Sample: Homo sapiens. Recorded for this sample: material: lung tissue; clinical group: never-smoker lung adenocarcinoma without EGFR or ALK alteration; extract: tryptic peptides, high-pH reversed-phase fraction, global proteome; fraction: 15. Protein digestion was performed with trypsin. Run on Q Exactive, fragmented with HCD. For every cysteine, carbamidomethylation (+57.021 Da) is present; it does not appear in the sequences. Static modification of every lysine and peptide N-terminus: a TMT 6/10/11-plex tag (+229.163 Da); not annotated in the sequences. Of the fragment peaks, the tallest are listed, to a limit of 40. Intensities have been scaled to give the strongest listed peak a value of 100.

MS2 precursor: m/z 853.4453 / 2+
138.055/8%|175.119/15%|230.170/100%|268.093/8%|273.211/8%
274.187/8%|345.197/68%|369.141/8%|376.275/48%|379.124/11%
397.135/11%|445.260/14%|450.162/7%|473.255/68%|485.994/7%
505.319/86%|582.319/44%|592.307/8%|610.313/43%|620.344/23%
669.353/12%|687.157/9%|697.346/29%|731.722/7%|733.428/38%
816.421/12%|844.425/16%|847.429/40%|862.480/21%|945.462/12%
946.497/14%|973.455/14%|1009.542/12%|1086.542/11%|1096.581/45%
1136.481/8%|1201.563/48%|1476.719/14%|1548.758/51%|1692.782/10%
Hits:
- DQHSFELDEK (0.99)
Chemical formula: C69[13C]8H118N16[15N]2O25 | Calculated mass: 1704.8725 Da | Precursor error: +2.1 ppm | Matched intensity: 73% | Protein's organism: Homo sapiens | Residues whose order the peaks leave open: none
Peaks accounted for: cleaved tag 230.170; y2 505.319; b1 345.197; b2 473.255; b8 1201.563; y1 376.275; y7 1096.581; a3 582.319; b3 610.313; y4 733.428; b4 697.346; y3 620.344; y5 862.480; b6 973.455; a2 445.260; y6 1009.542; a6 945.462; a4 669.353; b7 1086.542; b3-H2O 592.307